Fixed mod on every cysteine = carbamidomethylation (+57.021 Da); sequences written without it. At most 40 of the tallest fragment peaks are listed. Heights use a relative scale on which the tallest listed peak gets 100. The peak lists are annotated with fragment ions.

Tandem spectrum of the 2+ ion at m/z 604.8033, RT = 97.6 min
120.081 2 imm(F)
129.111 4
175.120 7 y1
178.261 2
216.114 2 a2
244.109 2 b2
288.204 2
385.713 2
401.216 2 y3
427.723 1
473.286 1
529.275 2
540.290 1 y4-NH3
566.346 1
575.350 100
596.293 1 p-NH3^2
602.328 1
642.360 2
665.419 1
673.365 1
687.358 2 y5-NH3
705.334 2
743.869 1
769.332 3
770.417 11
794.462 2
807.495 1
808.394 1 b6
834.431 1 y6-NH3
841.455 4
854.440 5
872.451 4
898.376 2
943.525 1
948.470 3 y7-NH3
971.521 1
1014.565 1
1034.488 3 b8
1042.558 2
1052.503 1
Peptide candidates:
1. GWNFFRPER (highly likely)
Modifications: none
Molecular formula: C57H77N17O13
Calculated monoisotopic mass: 1207.5887 Da
Share of listed intensity explained: 14%
Organism: Rhizobium etli
Observed mass: 1207.592 Da
Order not shown by the fragments: G1-W2, N3-R6, P7-E8
Probable co-eluting peptide: RLGSDIETVAPAELGQR (3+, m/z 604.66): y4 473.286, b5 529.275, y5 602.328, b6 642.360, y6 673.365, y7 770.417, y8 841.455, b8 872.451, b9 971.521, b10 1042.558

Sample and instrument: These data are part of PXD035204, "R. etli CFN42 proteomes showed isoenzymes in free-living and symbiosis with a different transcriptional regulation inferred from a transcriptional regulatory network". Organism(s): Rhizobium etli CFN 42. Cells lysed in urea/CHAPS, reduced, alkylated with IAA, ethanol-precipitated, lysines chemically acetylated, trypsin-digested, SDC removed; nano-LC-MS/MS on Orbitrap, MaxQuant label-free identification. Recorded for this sample: strain: CFN42; material: bacteroids from root nodules; setting: symbiosis with Phaseolus vulgaris; time: 18 days post-inoculation. Digestion enzyme: trypsin. The fragmentation method was HCD, and the measurements were made on LTQ.